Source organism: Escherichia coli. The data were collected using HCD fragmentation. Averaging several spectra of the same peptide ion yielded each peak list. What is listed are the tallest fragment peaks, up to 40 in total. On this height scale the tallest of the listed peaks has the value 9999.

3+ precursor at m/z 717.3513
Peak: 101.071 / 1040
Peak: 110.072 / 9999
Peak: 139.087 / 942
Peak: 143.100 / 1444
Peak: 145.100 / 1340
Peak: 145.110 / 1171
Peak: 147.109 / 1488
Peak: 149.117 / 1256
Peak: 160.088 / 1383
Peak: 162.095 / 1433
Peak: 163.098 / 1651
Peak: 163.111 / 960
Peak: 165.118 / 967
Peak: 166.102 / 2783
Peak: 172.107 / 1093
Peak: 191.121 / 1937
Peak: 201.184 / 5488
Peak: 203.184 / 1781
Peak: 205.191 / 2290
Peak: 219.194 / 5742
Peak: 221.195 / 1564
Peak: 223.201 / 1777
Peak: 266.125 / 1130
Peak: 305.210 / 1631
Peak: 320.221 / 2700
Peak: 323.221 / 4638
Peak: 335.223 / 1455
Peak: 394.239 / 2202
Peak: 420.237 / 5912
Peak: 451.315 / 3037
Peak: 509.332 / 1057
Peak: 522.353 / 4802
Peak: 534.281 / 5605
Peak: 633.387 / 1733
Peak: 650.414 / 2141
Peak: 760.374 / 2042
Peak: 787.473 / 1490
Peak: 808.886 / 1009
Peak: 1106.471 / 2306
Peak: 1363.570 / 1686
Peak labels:
451.32  y1 +K(+304.21)
522.35  y2 +A
650.41  y3 +Q
787.47  y4 +H
394.24  y4^2+
808.89  y11^2+
420.24  b1 +(+304.21)-D
534.28  b2 +N
760.37  b4 +PE
1106.47  b7 +C(+57.02)AD
1363.57  b9 +QE
633.39  y3-NH3
266.13  internal HQ
101.07  immonium Q
110.07  immonium H
305.21  cleaved tag
Proposed sequence: (+304.21)-DNPEC(+57.02)ADQEHQAK(+304.21) - 99%
Bond coverage: 8 of 12
Residues the ladder does not order: P3-E4, C5-D7, Q8-E9